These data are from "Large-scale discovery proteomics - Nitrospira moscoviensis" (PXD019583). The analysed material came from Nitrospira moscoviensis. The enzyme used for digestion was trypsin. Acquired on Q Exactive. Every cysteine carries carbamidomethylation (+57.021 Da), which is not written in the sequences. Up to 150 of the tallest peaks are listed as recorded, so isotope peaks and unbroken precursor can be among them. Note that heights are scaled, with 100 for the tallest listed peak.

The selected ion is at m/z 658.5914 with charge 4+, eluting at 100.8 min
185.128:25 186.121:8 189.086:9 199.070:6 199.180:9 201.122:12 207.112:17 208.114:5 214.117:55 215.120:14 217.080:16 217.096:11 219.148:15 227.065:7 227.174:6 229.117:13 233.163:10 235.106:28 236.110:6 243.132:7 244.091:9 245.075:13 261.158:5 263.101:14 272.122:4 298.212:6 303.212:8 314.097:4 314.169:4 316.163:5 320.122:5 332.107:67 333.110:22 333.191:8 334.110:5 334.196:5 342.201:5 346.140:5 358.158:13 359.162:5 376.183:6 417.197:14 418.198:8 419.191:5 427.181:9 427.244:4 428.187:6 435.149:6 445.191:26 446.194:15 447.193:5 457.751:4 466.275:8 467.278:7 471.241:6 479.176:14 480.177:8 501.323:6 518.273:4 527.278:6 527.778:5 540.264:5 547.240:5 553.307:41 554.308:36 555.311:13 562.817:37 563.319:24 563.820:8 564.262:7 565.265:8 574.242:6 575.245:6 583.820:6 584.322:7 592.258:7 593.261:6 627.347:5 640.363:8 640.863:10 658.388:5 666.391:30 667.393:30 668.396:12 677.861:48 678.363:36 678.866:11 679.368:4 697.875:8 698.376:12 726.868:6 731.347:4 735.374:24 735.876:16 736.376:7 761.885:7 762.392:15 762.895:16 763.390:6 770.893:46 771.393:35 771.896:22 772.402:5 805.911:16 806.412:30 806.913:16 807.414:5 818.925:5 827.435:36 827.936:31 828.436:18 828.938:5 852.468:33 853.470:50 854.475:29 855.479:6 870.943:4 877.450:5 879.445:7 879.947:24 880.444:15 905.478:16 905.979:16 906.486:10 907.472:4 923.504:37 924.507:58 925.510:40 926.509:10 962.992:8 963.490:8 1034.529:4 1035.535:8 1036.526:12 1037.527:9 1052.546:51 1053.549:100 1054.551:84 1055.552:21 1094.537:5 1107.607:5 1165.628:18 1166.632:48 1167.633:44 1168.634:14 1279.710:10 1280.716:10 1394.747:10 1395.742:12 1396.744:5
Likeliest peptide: ALIFDFDGVIADTEPLHFEGLRR (prob. 99%)
Modifications: none
Chemical formula: C121H183N31O35
Calculated mass: 2630.3493 Da
Precursor mass error: -4.9 ppm
Share of listed intensity explained: 25%
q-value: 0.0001
Species: Nitrospira moscoviensis
Measured neutral mass: 2630.336 Da
Explained peaks: 185.128 b2; 272.122 internal DGV; 298.212 b3; 320.122 internal FDG; 376.183 internal IFD; 419.191 internal FDGV; 435.149 internal DFDG; 457.751 y7(2+); 501.323 y4; 562.817 y9(2+); 563.319 y9(2+) 13C; 563.820 y9(2+) 13C2; 677.861 y11(2+); 678.363 y11(2+) 13C; 678.866 y11(2+) 13C2; 679.368 y11(2+) 13C3; 726.868 y12-NH3(2+); 735.374 y12(2+); 735.876 y12(2+) 13C; 736.376 y12(2+) 13C2; 761.885 y13-H2O(2+); 770.893 y13(2+); 771.393 y13(2+) 13C; 771.896 y13(2+) 13C2; 772.402 y13(2+) 13C3; 818.925 y14-NH3(2+); 827.435 y14(2+); 827.936 y14(2+) 13C; 828.436 y14(2+) 13C2; 828.938 y14(2+) 13C3; 905.478 y16(2+); 905.979 y16(2+) 13C; 906.486 y16(2+) 13C2; 962.992 y17(2+); 963.490 y17(2+) 13C; 1036.526 y18(2+); 1094.537 b20(2+); 1107.607 y9-NH3